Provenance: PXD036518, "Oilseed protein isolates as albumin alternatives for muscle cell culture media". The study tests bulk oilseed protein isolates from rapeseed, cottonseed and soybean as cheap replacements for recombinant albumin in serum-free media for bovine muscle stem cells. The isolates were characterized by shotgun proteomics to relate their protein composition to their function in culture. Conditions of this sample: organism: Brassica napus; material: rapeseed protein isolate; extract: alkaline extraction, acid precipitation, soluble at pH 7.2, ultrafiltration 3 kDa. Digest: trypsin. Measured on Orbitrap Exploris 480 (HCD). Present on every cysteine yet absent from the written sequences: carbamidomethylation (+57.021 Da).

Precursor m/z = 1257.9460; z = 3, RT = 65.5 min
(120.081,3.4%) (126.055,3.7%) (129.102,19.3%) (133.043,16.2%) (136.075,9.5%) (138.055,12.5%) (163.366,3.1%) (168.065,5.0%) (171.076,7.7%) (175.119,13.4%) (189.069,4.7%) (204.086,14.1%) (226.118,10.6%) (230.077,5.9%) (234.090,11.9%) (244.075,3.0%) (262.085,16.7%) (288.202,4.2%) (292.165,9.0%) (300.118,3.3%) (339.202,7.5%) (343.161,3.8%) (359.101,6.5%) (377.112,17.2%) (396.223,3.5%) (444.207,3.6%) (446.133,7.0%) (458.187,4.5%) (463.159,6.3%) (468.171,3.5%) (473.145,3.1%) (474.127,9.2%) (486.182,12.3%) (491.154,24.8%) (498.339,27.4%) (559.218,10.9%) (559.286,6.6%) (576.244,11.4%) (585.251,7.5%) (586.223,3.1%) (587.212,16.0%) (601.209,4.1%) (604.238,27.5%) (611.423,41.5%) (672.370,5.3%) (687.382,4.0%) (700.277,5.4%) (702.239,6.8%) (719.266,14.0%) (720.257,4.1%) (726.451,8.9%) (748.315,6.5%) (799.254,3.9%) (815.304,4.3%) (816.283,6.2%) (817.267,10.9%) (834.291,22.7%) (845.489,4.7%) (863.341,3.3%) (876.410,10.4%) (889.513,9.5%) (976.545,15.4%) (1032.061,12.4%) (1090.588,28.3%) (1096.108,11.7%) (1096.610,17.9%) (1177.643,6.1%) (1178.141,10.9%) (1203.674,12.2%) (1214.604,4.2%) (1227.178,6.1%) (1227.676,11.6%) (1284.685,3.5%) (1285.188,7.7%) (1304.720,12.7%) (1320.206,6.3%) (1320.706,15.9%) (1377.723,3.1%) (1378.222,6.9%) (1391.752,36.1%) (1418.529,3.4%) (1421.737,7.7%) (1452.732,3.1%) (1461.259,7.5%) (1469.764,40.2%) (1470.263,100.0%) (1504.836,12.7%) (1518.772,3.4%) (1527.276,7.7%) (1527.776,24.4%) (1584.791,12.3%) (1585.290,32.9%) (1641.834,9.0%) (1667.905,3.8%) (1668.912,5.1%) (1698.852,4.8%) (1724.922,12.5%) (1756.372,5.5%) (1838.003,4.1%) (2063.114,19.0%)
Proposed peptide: CTDNLDDPSN[+0.9840]ADVYKPQLGYISTLNSYDLPILR
Conf.: 95%
Matched intensity: 84% | Backbone bonds with an ion: 28 of 32 | Precursor neutral mass: 3770.816 Da
Annotated peaks:
* 133.043 = a1
* 136.075 = immonium Y
* 175.119 = y1
* 226.118 = int. PQ
* 230.077 = int. DN
* 234.090 = a2
* 244.075 = b2-H2O
* 262.085 = b2
* 288.202 = y2
* 292.165 = int. YK
* 300.118 = int. DPS
* 339.202 = int. PQL
* 343.161 = int. DNL
* 359.101 = b3-H2O
* 377.112 = b3
* 396.223 = int. PQLG
* 444.207 = int. TDNL
* 458.187 = int. DNLD
* 463.159 = a4
* 473.145 = b4-H2O
* 474.127 = b4-NH3
* 486.182 = int. PSN[+0.9840]AD
* 491.154 = b4
* 498.339 = y4
* 559.286 = int. PQLGY
* 576.244 = a5
* 585.251 = int. PSN[+0.9840]ADV
* 586.223 = b5-H2O
* 587.212 = b5-NH3
* 604.238 = b5
* 611.423 = y5
* 672.370 = int. PQLGYI
* 702.239 = b6-NH3
* 719.266 = b6
* 726.451 = y6
* 816.283 = b7-H2O
* 817.267 = b7-NH3
* 834.291 = b7
* 889.513 = y7
* 976.545 = y8
* 1032.061 = y18^2
* 1090.588 = y9
* 1096.108 = y19^2
* 1096.610 = y19^2 isotope
* 1177.643 = y20^2
* 1178.141 = y20^2 isotope
* 1203.674 = y10
* 1227.178 = y21^2
* 1227.676 = y21^2 isotope
* 1284.685 = y22^2
* 1285.188 = y22^2 isotope
* 1304.720 = y11
* 1320.206 = y23^2
* 1320.706 = y23^2 isotope
* 1377.723 = y24^2
* 1378.222 = y24^2 isotope
* 1391.752 = y12
* 1418.529 = b13
* 1461.259 = y26-NH3^2
* 1469.764 = y26^2
* 1470.263 = y26^2 isotope
* 1504.836 = y13
* 1518.772 = y27-NH3^2
* 1527.276 = y27^2
* 1527.776 = y27^2 isotope
* 1584.791 = y28^2
* 1585.290 = y28^2 isotope
* 1667.905 = y14
* 1668.912 = y14 isotope
* 1724.922 = y15
* 1838.003 = y16
* 2063.114 = y18